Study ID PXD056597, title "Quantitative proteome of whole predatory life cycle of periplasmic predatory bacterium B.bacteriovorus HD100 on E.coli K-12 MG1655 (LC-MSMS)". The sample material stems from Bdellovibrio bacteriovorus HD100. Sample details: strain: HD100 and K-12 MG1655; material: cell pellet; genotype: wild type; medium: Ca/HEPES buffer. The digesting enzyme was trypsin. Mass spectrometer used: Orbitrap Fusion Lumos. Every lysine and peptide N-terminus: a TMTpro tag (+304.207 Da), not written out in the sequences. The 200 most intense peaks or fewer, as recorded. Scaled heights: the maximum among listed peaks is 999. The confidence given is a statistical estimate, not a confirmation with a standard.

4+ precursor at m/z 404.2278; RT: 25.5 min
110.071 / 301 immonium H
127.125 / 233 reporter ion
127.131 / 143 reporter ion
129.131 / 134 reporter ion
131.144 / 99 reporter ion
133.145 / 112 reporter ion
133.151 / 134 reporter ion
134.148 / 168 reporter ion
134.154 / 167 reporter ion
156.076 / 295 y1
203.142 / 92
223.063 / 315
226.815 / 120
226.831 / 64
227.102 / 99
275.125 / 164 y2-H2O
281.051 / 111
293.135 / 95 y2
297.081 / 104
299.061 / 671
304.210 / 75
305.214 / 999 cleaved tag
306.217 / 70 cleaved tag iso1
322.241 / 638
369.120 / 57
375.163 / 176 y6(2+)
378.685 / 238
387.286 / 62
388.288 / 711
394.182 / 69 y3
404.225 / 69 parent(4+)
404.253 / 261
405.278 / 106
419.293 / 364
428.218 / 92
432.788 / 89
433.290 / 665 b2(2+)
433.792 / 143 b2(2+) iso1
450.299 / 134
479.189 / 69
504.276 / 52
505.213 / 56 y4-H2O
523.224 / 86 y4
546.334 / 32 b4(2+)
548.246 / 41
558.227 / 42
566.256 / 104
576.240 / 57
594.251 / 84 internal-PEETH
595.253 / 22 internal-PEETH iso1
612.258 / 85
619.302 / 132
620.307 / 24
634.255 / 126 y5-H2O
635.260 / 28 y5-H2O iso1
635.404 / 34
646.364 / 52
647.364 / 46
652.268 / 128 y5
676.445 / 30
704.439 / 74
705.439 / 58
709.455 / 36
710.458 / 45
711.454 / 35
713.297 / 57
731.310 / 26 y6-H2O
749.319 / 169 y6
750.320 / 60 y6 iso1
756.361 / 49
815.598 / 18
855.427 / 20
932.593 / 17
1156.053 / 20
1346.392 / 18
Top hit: QKPEETHH
Est. probability: 0.99
Modified residues: only the fixed ones | Formula: C58[13C]14H114N16[15N]4O21 | Calculated monoisotopic mass: 1612.8818 Da | Share of listed intensity explained: 47% | Organism: Bdellovibrio bacteriovorus | Neutral mass: 1612.882 Da | Order not shown by the fragments: Q1-K2